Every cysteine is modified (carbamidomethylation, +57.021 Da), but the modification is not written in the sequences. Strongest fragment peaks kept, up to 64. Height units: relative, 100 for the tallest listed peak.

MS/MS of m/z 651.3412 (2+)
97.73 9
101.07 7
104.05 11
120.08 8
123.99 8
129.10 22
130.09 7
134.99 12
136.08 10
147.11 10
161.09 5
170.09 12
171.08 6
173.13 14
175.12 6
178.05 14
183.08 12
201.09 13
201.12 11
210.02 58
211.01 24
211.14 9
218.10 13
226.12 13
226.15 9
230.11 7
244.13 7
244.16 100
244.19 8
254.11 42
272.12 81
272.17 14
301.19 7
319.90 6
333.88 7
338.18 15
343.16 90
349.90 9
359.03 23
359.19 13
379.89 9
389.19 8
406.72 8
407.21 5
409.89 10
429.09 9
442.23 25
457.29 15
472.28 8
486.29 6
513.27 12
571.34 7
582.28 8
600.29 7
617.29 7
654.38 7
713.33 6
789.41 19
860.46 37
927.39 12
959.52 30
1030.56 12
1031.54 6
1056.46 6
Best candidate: (+42.01)-ASAAVASMVLDPK
ID confidence: very strong
Formula: C56H96N14O19S
Error: -1.4 ppm
Order not fixed by the main ion series: A1-S2
Labelled peaks: imm M 104.05 | y1-H2O+ 129.10 | y1-NH3+ 130.09 | y1+ 147.11 | b2-H2O+ 183.08 | b2+ 201.09 | y2-H2O+ 226.15 | int(SAA) 230.11 | a3+ 244.13 | y2+ 244.16 | b3-H2O+ 254.11 | b3+ 272.12 | b4+ 343.16 | y3+ 359.19 | int(VASM) 389.19 | b5+ 442.23 | y4+ 472.28 | b6+ 513.27 | y5+ 571.34 | b7-H2O+ 582.28 | b7+ 600.29 | b8-H2O+ 713.33 | y7+ 789.41 | y8+ 860.46 | y9+ 959.52 | y10+ 1030.56

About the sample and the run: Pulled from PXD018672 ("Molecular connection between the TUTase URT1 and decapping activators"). Sample: Arabidopsis thaliana. Digestion: trypsin.